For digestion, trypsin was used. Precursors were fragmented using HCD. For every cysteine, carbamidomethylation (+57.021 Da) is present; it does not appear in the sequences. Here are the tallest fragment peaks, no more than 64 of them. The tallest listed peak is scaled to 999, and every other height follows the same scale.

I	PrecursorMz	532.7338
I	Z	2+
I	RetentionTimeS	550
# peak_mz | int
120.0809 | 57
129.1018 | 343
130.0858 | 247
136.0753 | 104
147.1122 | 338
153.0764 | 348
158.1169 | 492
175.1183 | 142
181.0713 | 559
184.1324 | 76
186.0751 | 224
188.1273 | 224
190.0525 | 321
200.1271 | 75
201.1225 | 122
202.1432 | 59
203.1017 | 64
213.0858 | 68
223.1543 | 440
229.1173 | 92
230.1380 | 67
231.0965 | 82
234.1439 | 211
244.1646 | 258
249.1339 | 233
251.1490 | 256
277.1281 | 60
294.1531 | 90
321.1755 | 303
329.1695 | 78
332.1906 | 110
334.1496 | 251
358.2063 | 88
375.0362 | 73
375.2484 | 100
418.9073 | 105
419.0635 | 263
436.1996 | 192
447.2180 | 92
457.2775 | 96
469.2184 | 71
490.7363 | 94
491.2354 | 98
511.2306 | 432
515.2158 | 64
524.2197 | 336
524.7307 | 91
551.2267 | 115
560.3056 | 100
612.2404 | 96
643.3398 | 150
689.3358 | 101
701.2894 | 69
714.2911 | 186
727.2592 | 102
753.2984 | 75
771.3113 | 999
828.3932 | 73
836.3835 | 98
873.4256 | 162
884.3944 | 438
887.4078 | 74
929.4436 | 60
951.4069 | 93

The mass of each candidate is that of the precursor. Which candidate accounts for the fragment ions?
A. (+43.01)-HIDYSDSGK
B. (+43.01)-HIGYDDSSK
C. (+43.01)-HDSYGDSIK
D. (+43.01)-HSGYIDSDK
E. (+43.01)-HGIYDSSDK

The answer is B. The matched b and y ions number 5 for A, 10 for B, 3 for C, 3 for D and 6 for E.

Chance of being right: 99%
Peak annotations: 147.1122 y1, 234.1439 y2, 321.1755 y3, 436.1996 y4, 551.2267 y5, 714.2911 y6, 771.3113 y7, 884.3944 y8, 181.0713 b1, 294.1531 b2, 129.1018 y1-H2O, 130.0858 y1-NH3, 753.2984 y7-H2O, 153.0764 a1, 524.2197 p-NH3^2, 136.0753 immonium Y